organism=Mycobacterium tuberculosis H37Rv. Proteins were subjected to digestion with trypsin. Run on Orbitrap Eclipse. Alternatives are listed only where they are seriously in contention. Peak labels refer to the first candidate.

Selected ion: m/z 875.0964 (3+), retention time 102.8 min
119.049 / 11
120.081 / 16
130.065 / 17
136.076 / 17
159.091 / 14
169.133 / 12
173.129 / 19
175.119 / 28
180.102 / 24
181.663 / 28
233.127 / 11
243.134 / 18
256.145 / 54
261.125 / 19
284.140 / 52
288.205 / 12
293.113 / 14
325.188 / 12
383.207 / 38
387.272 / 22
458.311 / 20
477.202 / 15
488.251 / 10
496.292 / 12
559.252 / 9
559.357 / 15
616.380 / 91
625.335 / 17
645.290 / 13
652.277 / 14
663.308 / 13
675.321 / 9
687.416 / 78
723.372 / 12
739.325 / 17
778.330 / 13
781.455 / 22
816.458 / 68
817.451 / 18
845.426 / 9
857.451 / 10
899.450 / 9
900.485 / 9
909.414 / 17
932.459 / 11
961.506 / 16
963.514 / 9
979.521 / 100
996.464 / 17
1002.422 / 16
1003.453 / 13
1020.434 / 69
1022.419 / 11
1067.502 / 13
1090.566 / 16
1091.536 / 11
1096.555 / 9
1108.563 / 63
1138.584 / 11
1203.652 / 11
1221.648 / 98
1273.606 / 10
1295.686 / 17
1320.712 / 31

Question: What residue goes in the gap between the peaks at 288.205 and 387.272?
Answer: The gap equals 99.067 and corresponds to valine (V), which has a residue mass of 99.068.

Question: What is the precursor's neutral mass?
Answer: The neutral mass is 2622.267 Da, from (m/z − 1.00728) × 3.

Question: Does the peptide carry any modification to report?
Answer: Modified: yes (oxidation on M2).

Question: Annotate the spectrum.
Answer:
y1+: 175.119
y2+: 288.205
y3+: 387.272
y4+: 458.311
y5+: 559.357
y6+: 616.380
y7+: 687.416
y8+: 816.458
y9+: 979.521
y10+: 1108.563
y11+: 1221.648
y12+: 1320.712
b2+: 261.125
b4+: 477.202
b6+: 663.308
b7+: 778.330
b10+: 1020.434
y9-H2O+: 961.506
y10-NH3+: 1091.536
y15-H2O++: 857.451
b6-H2O+: 645.290
b10-H2O+: 1002.422
internal-LE: 243.134
internal-PW-CO: 256.145
internal-PW: 284.140
internal-EY: 293.113
internal-PWV: 383.207
internal-PWVL: 496.292
internal-PWVLE: 625.335
imm(Y): 136.076
imm(W): 159.091

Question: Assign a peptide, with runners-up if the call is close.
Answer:
#1 LM(ox)SESVDGGQPWVLEYEAGTAVIR (99%)

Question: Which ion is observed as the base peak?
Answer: That peak, m/z 979.521, is y9+: the last 9 residues (YEAGTAVIR), charge 1+.

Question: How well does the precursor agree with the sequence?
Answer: Error +1.4 ppm vs. calculated m/z 875.0951.

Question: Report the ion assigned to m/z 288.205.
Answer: m/z 288.205 is y2+: the last 2 residues (IR), charge 1+.

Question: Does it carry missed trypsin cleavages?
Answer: None present.